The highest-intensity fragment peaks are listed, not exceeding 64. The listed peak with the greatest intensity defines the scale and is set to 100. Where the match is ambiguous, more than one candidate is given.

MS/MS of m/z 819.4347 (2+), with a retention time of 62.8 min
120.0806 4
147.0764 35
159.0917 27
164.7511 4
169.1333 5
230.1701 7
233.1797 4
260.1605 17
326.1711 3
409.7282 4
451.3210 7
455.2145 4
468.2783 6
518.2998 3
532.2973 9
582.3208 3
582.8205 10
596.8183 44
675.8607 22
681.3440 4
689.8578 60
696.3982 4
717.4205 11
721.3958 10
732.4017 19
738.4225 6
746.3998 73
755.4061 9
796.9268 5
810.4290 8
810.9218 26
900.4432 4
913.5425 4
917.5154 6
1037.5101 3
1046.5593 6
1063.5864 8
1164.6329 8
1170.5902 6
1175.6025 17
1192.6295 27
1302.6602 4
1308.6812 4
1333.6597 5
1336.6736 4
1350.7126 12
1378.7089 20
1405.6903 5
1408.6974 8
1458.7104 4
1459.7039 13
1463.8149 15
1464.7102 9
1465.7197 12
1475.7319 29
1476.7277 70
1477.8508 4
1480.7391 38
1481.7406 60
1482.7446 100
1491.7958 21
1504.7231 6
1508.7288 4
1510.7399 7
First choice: [TMTpro]-YNRPVEEWLQ, secure
Molecular formula: C69[13C]7H113N17[15N]2O21 | Calculated mass: 1636.8534 Da | Error: +0.9 ppm | Share of listed intensity explained: 47% | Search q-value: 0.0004 | Measured neutral mass: 1636.855 Da | Stretches of unproven order: P4-E6
Assignments:
120.0806 4 ?
147.0764 35 y1
159.0917 27 imm W
164.7511 4 ?
169.1333 5 ?
230.1701 7 ?
233.1797 4 ?
260.1605 17 y2
326.1711 3 PVE internal
409.7282 4 ?
451.3210 7 ?
455.2145 4 PVEE internal
468.2783 6 b1
518.2998 3 ?
532.2973 9 b6^2
582.3208 3 b2
582.8205 10 ?
596.8183 44 b7^2
675.8607 22 ?
681.3440 4 b8-NH3^2
689.8578 60 b8^2
696.3982 4 ?
717.4205 11 ?
721.3958 10 b3-NH3
732.4017 19 ?
738.4225 6 b3
746.3998 73 b9^2
755.4061 9 ?
796.9268 5 ?
810.4290 8 precursor-H2O^2
810.9218 26 precursor-NH3^2
900.4432 4 y7
913.5425 4 ?
917.5154 6 b5-NH3
1037.5101 3 ?
1046.5593 6 b6-NH3
1063.5864 8 b6
1164.6329 8 a7
1170.5902 6 y9
1175.6025 17 b7-NH3
1192.6295 27 b7
1302.6602 4 ?
1308.6812 4 ?
1333.6597 5 ?
1336.6736 4 ?
1350.7126 12 a8
1378.7089 20 b8
1405.6903 5 ?
1408.6974 8 ?
1458.7104 4 ?
1459.7039 13 ?
1463.8149 15 ?
1464.7102 9 ?
1465.7197 12 ?
1475.7319 29 ?
1476.7277 70 ?
1477.8508 4 ?
1480.7391 38 ?
1481.7406 60 ?
1482.7446 100 ?
1491.7958 21 b9
1504.7231 6 ?
1508.7288 4 ?
1510.7399 7 ?

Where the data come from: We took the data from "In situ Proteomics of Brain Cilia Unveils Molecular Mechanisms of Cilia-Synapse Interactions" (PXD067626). The sample was sourced from Mus musculus. Recorded for this sample: extract: streptavidin-enriched biotinylated proteins; fraction: fraction 5. Digestion enzyme: trypsin. Fragmentation by HCD.